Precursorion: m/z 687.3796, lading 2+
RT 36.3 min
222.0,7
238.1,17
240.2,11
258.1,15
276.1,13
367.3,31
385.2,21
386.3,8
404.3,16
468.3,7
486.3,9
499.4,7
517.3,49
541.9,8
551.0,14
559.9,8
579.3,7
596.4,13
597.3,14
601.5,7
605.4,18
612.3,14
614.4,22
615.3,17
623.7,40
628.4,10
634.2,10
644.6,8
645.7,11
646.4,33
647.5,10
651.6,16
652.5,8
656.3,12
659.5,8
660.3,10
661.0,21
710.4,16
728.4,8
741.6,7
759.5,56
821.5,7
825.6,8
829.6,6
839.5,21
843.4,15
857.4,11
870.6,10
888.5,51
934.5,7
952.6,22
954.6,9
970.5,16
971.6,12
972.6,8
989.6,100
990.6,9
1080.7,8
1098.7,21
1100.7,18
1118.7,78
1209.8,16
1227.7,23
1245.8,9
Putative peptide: [+27.9949]-VKETELELKEK
P(correct): 0.90
PTMs: formylation on the N-terminus | Calculated monoisotopic mass: 1372.7450 Da | Mass error: -0.2 ppm | Residues whose order the peaks leave open: none
Identified fragments: [(276.1, "y2"), (367.3, "b3-H2O"), (385.2, "b3"), (404.3, "y3"), (468.3, "b4-H2O"), (486.3, "b4"), (499.4, "y4-H2O"), (517.3, "y4"), (559.9, "y9²⁺"), (597.3, "b5-H2O"), (623.7, "y10²⁺"), (628.4, "y5-H2O"), (646.4, "y5"), (647.5, "y5 iso1"), (710.4, "b6-H2O"), (728.4, "b6"), (741.6, "y6-H2O"), (759.5, "y6"), (829.6, "a7"), (839.5, "b7-H2O"), (857.4, "b7"), (888.5, "y7"), (952.6, "b8-H2O"), (970.5, "b8"), (989.6, "y8"), (990.6, "y8 iso1"), (1080.7, "b9-H2O"), (1098.7, "b9"), (1118.7, "y9"), (1209.8, "b10-H2O"), (1227.7, "b10")]

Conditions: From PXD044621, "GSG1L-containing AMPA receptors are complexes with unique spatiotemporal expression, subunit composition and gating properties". Sample organism: Rattus norvegicus. Recorded for this sample: material: brain membranes; extract: affinity purified protein complexes, in-gel tryptic digest. The peptides result from digestion with trypsin. What were the spectra measured on? LTQ Orbitrap Elite. Expect fragment mass errors of up to 0.5 m/z.